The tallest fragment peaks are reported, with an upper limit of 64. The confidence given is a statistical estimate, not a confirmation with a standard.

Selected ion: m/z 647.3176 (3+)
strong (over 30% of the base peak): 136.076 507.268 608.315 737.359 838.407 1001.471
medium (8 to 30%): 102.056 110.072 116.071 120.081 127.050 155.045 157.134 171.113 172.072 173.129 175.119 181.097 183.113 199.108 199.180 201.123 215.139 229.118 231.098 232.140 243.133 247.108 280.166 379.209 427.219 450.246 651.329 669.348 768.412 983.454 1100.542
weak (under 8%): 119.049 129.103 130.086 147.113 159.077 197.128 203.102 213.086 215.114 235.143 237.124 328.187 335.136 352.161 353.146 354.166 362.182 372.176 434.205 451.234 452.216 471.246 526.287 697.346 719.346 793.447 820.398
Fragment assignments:
175.119	y1 +R
232.140	y2 +G
379.209	y3 +F
450.246	y4 +A
507.268	y5 +G
608.315	y6 +T
737.359	y7 +E
838.407	y8 +T
1001.471	y9 +Y
1100.542	y10 +V
172.072	b2 +GN
697.346	b7
215.114	y2-NH3
362.182	y3-NH3
719.346	y7-H2O
820.398	y8-H2O
983.454	y9-H2O
155.045	b2-NH3
352.161	b4-H2O
353.146	b4-NH3
451.234	b5-H2O
452.216	b5-NH3
159.077	internal TG
171.113	internal PT-CO
173.129	internal TV-CO
181.097	internal PT-H2O
183.113	internal TV-H2O
199.108	internal PT
201.123	internal TV
203.102	internal TE-CO
213.086	internal TE-H2O
215.139	internal VE[Methyl]-CO
229.118	internal VE
231.098	internal TE
243.133	internal VE[Methyl]
328.187	internal VEV
354.166	internal EVE[Methyl]-H2O
372.176	internal EVE[Methyl]
427.219	internal PTVE
471.246	internal VEVE[Methyl]
526.287	internal PTVEV
669.348	internal PTVEVE[Methyl]
102.056	imm(E)
120.081	imm(F)
136.076	imm(Y)
Leading candidate: GNPTVEVE[Methyl]VYTETGAFGR
Assignment confidence: 75%
Alternatives: GNPTVE[Methyl]VEVYTETGAFGR (15%)
The doubt is over which residue is modified.
Protein match: Enolase (eno, P37869) | Residues: 17-34 | Observed mass: 1938.931 Da

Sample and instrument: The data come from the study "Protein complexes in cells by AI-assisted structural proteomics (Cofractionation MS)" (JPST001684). Sample species: Bacillus subtilis subsp. subtilis str. 168. Recorded for this sample: strain: 168. For digestion, trypsin was used. Spectra were acquired on Q Exactive.